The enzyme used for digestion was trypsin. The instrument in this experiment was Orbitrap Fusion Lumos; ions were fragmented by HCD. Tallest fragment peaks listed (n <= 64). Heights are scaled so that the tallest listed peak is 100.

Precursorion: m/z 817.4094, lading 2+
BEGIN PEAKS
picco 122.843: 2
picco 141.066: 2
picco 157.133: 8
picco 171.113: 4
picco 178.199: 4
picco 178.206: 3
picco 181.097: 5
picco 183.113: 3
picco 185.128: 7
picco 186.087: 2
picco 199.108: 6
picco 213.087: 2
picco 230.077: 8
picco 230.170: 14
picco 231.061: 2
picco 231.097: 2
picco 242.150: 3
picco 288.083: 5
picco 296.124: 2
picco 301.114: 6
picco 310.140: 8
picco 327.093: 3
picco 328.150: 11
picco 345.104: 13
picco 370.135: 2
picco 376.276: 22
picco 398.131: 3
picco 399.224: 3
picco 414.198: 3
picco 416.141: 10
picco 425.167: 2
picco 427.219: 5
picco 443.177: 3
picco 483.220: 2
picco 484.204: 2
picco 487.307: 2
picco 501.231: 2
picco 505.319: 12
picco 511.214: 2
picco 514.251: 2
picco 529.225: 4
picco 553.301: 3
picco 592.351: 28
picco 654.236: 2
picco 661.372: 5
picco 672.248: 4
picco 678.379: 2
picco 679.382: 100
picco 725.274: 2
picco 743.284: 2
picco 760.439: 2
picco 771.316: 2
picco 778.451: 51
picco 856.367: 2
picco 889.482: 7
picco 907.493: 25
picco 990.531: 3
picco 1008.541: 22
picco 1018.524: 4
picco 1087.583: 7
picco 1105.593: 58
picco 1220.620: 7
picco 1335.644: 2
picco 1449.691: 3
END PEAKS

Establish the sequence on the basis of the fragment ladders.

From precursor m/z 817.4094 and charge 2+, the neutral mass comes to 1632.804 Da.

y series (read from the C-terminus; start 19.018, water plus a proton):
y1 376.276: +357.258 = K(+229.16)
y2 505.319: +129.043 = E
y3 592.351: +87.032 = S
y4 679.382: +87.031 = S
y5 778.451: +99.069 = V
y6 907.493: +129.042 = E
y7 1008.541: +101.048 = T
y8 1105.593: +97.052 = P
y9 1220.620: +115.027 = D
y10 1335.644: +115.024 = D
y(n) 1449.691: +114.047 = maybe N, or G + G
Remaining mass between the last y ion and MH+: 184.12 = perhaps A + L/I (order unknown)

b fragments, read from the N-terminus, starting with one proton (1.007):
b2 185.128: +184.121 = perhaps A + L/I (order unknown)
b3 242.150: +57.022 = G
b5 414.198: +172.048 = perhaps D + G (order unknown)
b6 529.225: +115.027 = D
b(n) 856.367: +327.142 = a gap of unknown composition

From b 242.150, y 1335.644 and the neutral mass: 57.02 = G

The steps fix <gap 184.121>GGDDPTEVSSEK[+229.1629], where a mass stands for residues that they leave open.

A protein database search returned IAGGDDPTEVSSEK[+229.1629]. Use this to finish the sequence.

184.121: IA, 184.121 by calculation
Calculated mass 1632.805 Da; observed 1632.804 Da.

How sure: 0.99
Ion assignments: 157.133: a2, 171.113: int PT-CO, 181.097: int PT-H2O, 185.128: b2, 186.087: int AGG, 199.108: int PT, 213.087: int DP, 230.077: int GGD, 230.170: intact tag, 231.061: int DD, 231.097: int TE, 242.150: b3, 288.083: int GDD, 301.114: int AGGD, 310.140: int PTE-H2O, 328.150: int PTE, 345.104: int GGDD, 376.276: y1, 414.198: b5, 427.219: int PTEV, 443.177: int DPTE, 487.307: y2-H2O, 501.231: a6, 505.319: y2, 511.214: b6-H2O, 514.251: int PTEVS, 529.225: b6, 553.301: y8++, 592.351: y3, 661.372: y4-H2O, 679.382: y4, 760.439: y5-H2O, 778.451: y5, 856.367: b9, 889.482: y6-H2O, 907.493: y6, 990.531: y7-H2O, 1008.541: y7, 1087.583: y8-H2O, 1105.593: y8, 1220.620: y9, 1335.644: y10, 1449.691: y12